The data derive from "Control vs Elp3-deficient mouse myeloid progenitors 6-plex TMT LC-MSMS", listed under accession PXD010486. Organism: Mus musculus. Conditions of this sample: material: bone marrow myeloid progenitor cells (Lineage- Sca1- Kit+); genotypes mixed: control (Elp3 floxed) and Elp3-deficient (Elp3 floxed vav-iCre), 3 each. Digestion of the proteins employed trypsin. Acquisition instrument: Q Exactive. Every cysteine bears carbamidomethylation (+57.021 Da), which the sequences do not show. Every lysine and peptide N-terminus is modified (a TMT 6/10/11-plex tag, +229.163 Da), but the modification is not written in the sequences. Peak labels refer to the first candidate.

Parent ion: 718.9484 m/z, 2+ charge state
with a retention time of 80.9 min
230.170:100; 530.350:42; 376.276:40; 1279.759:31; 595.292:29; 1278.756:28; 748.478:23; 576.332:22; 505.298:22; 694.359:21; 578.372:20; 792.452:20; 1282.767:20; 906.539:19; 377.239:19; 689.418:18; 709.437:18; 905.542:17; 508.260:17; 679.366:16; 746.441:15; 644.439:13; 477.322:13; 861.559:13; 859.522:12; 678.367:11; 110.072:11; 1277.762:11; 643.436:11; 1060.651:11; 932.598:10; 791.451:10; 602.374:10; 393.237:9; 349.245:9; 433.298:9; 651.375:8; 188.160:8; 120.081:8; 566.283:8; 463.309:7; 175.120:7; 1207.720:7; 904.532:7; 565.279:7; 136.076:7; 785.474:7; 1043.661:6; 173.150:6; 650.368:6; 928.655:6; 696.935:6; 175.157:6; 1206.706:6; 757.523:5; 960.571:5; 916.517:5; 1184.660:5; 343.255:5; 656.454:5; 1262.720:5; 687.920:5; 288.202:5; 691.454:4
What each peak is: 376.276 (y1) | 477.322 (y2) | 578.372 (y3) | 691.454 (y4) | 748.478 (y5) | 861.559 (y6) | 932.598 (y7) | 1060.651 (y8) | 377.239 (b1) | 505.298 (b2) | 576.332 (b3) | 689.418 (b4) | 746.441 (b5) | 859.522 (b6) | 960.571 (b7) | 349.245 (a1) | 120.081 (F immonium) | 230.170 (cleaved tag)
ID: FQALGITTK (0.99)
Calculated monoisotopic mass: 1435.8804 Da | Explained intensity: 41% | Bonds covered: 8 of 8 | Observed mass: 1435.882 Da